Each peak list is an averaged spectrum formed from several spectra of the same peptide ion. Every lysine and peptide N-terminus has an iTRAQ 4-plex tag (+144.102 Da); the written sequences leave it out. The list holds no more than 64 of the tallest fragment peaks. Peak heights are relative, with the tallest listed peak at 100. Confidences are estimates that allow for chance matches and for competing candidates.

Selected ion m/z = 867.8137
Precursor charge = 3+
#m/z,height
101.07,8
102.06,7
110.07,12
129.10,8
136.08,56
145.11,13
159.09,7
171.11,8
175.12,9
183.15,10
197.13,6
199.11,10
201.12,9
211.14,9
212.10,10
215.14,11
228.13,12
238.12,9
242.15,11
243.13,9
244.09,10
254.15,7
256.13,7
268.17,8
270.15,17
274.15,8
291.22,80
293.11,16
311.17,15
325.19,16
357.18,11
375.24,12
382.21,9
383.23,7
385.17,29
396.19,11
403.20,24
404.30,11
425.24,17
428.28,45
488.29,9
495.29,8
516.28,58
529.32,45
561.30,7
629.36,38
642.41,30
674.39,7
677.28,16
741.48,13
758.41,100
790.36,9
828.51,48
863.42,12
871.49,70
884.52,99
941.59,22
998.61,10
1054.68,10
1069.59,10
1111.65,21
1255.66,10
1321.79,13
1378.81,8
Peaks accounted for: 291.22 [y1], 428.28 [y2], 529.32 [y3], 642.41 [y4], 741.48 [y5], 828.51 [y6], 941.59 [y7], 1054.68 [y8], 274.15 [b1], 403.20 [b2], 516.28 [b3], 629.36 [b4], 758.41 [b5], 871.49 [b6], 1069.59 [b8], 1255.66 [b10], 488.29 [a3], 171.11 [internal-PT-CO], 183.15 [internal-LP-CO], 197.13 [internal-IT-H2O], 199.11 [internal-PT], 201.12 [internal-IS], 211.14 [internal-LP], 215.14 [internal-IT], 238.12 [internal-PTG-H2O], 243.13 [internal-EL], 256.13 [internal-PTG], 293.11 [internal-EY], 385.17 [internal-PTGE], 677.28 [internal-PTGEYE], 102.06 [imm. E], 110.07 [imm. H], 136.08 [imm. Y], 145.11 [cleaved tag]
Interpretation: EELIELPTGEYELISVITHK
Match confidence: near certain
Modified residues: only the fixed ones
Molecular formula: C113[13C]6H193N25[15N]2O37
Intensity explained: 68%

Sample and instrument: The sample comes from Plasmodium falciparum. Fragmentation method: HCD.